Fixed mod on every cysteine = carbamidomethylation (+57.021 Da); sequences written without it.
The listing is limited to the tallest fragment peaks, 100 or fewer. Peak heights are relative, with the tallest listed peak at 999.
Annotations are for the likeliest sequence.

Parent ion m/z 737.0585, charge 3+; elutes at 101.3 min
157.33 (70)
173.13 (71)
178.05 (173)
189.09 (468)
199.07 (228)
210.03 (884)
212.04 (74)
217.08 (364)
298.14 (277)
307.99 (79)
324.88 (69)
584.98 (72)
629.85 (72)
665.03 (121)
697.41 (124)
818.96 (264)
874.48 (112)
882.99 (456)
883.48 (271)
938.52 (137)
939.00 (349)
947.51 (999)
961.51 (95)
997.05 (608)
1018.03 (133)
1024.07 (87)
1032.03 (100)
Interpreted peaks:
697.41,y11++
818.96,y13++
882.99,y14++
947.51,y15++
997.05,y16++
665.03,y16+++
217.08,b2
1032.03,b17++
874.48,y14-NH3++
939.00,y15-NH3++
199.07,b2-H2O
298.14,b3-H2O
189.09,a2
Sequences that fit:
1) DTVEQNEALLRRPYYTLK (confidence 90%)
Modifications: none; Molecular formula: C98H157N27O31; Calculated monoisotopic mass: 2208.1539 Da; Error: -0.1 ppm; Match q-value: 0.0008; Measured neutral mass: 2208.154 Da; Stretches of unproven order: D1-T2, N6-E7, A8-L17

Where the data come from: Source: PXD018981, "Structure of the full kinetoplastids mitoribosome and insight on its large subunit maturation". The study covers Leishmania tarentolae and Trypanosoma cruzi cruzi. The digesting enzyme was trypsin. MS used: Q Exactive.